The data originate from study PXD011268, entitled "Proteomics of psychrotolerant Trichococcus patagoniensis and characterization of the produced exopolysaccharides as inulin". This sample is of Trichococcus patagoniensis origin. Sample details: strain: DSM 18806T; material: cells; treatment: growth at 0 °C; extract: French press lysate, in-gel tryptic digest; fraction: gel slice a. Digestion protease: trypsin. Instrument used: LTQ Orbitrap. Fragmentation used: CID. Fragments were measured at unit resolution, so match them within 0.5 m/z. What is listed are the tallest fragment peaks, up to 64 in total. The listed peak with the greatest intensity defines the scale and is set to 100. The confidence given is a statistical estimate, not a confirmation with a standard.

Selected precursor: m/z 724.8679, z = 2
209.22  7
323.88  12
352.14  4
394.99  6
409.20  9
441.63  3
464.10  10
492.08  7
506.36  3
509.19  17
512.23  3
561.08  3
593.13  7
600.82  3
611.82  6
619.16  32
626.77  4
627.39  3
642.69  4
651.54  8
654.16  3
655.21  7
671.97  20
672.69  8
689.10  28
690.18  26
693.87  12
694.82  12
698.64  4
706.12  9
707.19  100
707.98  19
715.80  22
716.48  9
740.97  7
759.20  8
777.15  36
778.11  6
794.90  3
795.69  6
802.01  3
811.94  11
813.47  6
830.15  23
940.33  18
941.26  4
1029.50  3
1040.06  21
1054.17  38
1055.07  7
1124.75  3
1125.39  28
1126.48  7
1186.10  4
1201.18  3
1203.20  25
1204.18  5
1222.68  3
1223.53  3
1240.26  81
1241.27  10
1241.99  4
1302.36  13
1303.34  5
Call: AHDANYSAPIYVK (confidence 0.99)
Chemical formula: C66H97N17O20
Theoretical neutral mass: 1447.7096 Da
Precursor error: +8.0 ppm
Share of listed intensity explained: 64%
Backbone bonds with an ion: 11 of 12
Taxon: Trichococcus patagoniensis
Residues the ladder does not order: S7-A8
Matched peaks: y_3 at 409.20, y_5 at 619.16, y_7 at 777.15, y_8 at 940.33, y_9 at 1054.17, y_10 at 1125.39, y_11 at 1240.26, y_12^2 at 689.10, b_3 at 323.88, b_4 at 394.99, b_5 at 509.19, b_6 at 671.97, b_8 at 830.15, b_9^2 at 464.10, b_10 at 1040.06, b_11 at 1203.20, b_12 at 1302.36, b_12^2 at 651.54, b_5-17 at 492.08, b_6-18 at 654.16, b_7-18 at 740.97, b_8-18 at 811.94, precursor-18^2 at 715.80, precursor-17^2 at 716.48, y_7 isotope at 778.11, y_8 isotope at 941.26, y_9 isotope at 1055.07, y_10 isotope at 1126.48, b_11 isotope at 1204.18, y_11 isotope at 1241.27, b_12 isotope at 1303.34